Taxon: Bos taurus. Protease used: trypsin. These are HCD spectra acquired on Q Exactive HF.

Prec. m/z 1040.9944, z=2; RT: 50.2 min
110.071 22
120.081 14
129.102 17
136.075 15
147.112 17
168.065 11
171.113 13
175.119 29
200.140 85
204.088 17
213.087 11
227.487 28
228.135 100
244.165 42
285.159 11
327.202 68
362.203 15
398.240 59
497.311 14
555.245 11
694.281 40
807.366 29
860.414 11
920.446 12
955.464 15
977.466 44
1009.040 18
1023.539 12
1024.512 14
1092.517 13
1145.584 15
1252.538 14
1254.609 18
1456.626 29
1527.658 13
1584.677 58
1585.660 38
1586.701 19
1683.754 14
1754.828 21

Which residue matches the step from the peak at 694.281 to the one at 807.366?
Observed difference: 113.085. Matching residue: leucine or isoleucine (L/I). Residue mass: 113.084.

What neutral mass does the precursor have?
The value is 2079.974 Da, the product of (m/z − 1.00728) and 2.

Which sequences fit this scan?
NIVAVGAGFC(+57.02)DGLLC(+57.02)GDNTK (0.99)

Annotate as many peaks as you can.
y(1) +K (147.112), y(3) +NT (362.203), y(6) +C(+57.02)GD (694.281), y(7) +L (807.366), y(8) +L (920.446), y(9) +G (977.466), y(10) +D (1092.517), y(11) +C(+57.02) (1252.538), y(13) +GF (1456.626), y(14) +A (1527.658), y(15) +G (1584.677), y(16) +V (1683.754), b(2) +NI (228.135), b(3) +V (327.202), b(4) +A (398.240), b(5) +V (497.311), y(1)-H2O (129.102), a(2) (200.140), internal VA (171.113), imm(F) (120.081)

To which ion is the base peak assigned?
That's b(2) at m/z 228.135, in other words the first 2 residues (NI), charge 1+.

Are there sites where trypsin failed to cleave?
The peptide contains none.